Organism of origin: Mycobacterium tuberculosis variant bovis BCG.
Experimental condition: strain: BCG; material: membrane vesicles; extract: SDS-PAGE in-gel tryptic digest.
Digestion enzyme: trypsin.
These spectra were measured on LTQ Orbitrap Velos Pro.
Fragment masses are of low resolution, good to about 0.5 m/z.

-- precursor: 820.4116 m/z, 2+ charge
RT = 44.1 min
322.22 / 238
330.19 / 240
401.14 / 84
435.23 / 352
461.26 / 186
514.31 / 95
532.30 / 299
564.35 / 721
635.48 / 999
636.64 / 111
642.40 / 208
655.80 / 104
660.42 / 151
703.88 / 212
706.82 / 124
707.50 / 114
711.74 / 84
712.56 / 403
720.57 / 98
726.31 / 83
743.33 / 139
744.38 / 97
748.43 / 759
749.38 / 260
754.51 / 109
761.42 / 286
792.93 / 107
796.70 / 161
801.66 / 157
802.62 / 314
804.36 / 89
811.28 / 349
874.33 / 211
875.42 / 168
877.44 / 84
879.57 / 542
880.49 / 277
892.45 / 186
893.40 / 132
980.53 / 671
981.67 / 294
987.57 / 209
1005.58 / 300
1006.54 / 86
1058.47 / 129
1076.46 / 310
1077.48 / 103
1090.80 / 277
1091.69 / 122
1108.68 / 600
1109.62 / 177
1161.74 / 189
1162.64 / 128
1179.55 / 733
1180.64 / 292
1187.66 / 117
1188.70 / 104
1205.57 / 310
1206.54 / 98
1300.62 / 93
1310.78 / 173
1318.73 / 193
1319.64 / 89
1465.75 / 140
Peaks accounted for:
ion	m/z
y_2	322.22
y_3	435.23
y_4	564.35
y_5	635.48
y_6	748.43
y_7	879.57
y_8	980.53
y_9	1108.68
y_10	1179.55
y_11	1310.78
y_11^2+	655.80
y_12^2+	712.56
b_3	330.19
b_4	461.26
b_5	532.30
b_6	660.42
b_7	761.42
b_8	892.45
b_9	1005.58
b_10	1076.46
b_11	1205.57
b_12	1318.73
b_13	1465.75
b_5-18	514.31
b_6-18	642.40
b_7-18	743.33
b_8-18	874.33
b_9-18	987.57
b_10-18	1058.47
b_11-18	1187.66
b_12-18	1300.62
parent-18^2+	811.28
y_5 iso1	636.64
y_6 iso1	749.38
y_7 iso1	880.49
b_8 iso1	893.40
y_8 iso1	981.67
b_9 iso1	1006.54
b_10 iso1	1077.48
y_9 iso1	1109.62
y_10 iso1	1180.64
b_11-18 iso1	1188.70
b_11 iso1	1206.54
b_12 iso1	1319.64
ID: SELMAQTMLAELFR
Match confidence: confident
Molecular formula: C71H118N18O22S2
Theoretical neutral mass: 1638.8109 Da
Precursor mass error: -1.4 ppm
Share of listed intensity explained: 82%
Protein: Uncharacterized HTH-type transcriptional regulator Rv0043c (Rv0043c, P9WMG9)
Neutral mass: 1638.809 Da
Residues the ladder does not order: S1-E2